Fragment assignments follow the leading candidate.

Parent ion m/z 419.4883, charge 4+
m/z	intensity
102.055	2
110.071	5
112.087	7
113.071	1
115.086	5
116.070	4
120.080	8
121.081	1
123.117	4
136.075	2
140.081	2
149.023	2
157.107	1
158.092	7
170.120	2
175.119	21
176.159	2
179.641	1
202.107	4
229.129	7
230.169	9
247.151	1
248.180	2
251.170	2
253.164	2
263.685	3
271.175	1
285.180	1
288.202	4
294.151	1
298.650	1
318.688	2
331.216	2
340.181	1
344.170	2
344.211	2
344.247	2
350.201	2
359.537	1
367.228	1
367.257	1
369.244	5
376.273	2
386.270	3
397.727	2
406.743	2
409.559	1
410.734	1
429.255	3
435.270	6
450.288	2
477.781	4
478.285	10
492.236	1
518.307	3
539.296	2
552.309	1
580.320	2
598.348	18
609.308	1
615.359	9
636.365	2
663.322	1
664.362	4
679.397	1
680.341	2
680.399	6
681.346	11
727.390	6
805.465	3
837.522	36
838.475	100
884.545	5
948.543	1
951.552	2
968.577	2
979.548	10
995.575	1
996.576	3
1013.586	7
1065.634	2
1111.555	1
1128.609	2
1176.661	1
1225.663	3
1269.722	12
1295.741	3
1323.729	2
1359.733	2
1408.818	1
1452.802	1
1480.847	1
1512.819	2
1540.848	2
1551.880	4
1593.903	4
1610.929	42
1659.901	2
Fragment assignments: immonium E 102.055, immonium R-NH3 112.087, immonium F 120.080, y1-H2O 157.107, y1-NH3 158.092, y1 175.119, tag ion 230.169, y2-NH3 271.175, y2 288.202, y5++ 340.181, b1 386.270, y3 435.270, y4-CH4SO 518.307, y8++ 539.296, b3 598.348, y5-CH4SO 615.359, b4 727.390, y7-CH4SO 884.545, y7 948.543, a6 968.577, b6-NH3 979.548, b6 996.576, y8-CH4SO 1013.586, y9-CH4SO 1128.609, b8-CH4SO 1176.661, y10-CH4SO 1225.663, b9-CH4SO 1323.729
Best hit: [TMT6plex]-RPDELRPM[Oxidation]FLR (99%)
Calculated mass: 1673.9238 Da
Bond coverage: 7 of 10
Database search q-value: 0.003

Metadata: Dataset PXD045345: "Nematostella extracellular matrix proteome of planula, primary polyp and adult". The sample analysed here came from Nematostella vectensis. Experimental condition: material: decellularized mesoglea (extracellular matrix). The peptides come from proteins digested with trypsin. Recorded on Q Exactive.